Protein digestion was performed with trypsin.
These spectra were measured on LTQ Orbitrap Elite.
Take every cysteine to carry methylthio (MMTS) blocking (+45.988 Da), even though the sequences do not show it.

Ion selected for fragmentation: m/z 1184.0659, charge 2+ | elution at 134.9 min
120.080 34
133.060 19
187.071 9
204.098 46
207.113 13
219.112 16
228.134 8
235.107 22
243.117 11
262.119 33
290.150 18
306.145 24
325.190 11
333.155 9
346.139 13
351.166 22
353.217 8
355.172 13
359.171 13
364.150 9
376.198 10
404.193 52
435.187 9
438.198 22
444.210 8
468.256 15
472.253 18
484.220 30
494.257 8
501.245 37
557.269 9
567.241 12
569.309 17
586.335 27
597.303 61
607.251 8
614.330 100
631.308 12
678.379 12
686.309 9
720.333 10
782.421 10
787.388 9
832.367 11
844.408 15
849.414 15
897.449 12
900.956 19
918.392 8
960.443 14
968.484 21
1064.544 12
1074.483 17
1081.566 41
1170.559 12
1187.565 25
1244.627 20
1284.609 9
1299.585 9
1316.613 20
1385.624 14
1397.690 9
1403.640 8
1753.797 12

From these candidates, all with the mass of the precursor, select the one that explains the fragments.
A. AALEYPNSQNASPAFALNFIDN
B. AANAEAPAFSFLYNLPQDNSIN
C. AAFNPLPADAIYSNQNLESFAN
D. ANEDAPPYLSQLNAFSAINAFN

Candidate C: AAFNPLPADAIYSNQNLESFAN.

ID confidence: confident
Fragment assignments: 120.080: immonium F; 133.060: y_1; 187.071: y_2-NH3; 204.098: y_2; 207.113: internal SF-CO; 219.112: internal AF; 228.134: internal NL; 235.107: internal SF; 262.119: internal FN; 290.150: b_3; 306.145: internal SFA; 325.190: internal NPL; 333.155: y_3-H2O; 346.139: internal ESF-H2O; 351.166: y_3; 359.171: internal FNP; 364.150: internal ESF; 376.198: a_4; 404.193: b_4; 435.187: internal ESFA; 438.198: y_4; 444.210: internal NLES; 472.253: internal FNPL; 484.220: b_5-NH3; 494.257: internal PLPAD; 501.245: b_5; 567.241: y_5; 586.335: a_6; 597.303: b_6-NH3; 614.330: b_6; 631.308: internal PADAIY; 782.421: b_8; 897.449: b_9; 968.484: b_10; 1064.544: b_11-NH3; 1081.566: b_11; 1244.627: b_12; 1753.797: y_16